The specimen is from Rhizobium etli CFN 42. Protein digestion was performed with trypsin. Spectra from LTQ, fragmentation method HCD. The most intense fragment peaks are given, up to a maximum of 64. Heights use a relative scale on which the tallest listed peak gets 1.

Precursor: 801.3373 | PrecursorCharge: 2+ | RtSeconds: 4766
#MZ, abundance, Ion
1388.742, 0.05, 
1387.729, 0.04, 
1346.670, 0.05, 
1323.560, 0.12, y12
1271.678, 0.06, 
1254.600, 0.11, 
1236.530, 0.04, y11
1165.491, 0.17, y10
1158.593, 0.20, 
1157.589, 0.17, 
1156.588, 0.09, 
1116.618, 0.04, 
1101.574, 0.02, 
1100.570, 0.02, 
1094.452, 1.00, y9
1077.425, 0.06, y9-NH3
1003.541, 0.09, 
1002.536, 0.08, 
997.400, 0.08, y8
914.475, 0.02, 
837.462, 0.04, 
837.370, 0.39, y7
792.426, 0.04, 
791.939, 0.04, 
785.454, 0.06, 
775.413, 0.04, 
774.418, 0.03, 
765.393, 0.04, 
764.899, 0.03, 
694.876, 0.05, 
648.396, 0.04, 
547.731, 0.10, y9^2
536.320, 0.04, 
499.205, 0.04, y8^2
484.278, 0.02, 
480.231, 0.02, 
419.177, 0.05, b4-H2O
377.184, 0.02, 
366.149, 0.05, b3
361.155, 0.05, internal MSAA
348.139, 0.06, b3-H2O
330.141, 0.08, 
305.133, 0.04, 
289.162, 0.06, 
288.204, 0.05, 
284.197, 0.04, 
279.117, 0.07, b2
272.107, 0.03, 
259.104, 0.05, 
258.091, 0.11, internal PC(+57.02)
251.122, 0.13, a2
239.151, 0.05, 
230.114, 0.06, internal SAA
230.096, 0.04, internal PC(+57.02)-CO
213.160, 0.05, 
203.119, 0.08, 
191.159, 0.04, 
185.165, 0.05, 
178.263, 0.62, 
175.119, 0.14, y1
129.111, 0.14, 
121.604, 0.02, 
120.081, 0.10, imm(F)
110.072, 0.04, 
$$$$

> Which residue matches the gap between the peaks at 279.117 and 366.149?
The two peaks differ by 87.032; this matches serine (S), residue mass 87.032.

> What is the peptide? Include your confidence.
- FMSAAPC(+57.02)PAC(+57.02)NGYR | confident, 99%

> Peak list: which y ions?
y1, y7, y8, y9, y10, y11 and y12.

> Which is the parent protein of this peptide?
UvrABC system protein A (uvrA, Q2K8E5), residues 420 to 433.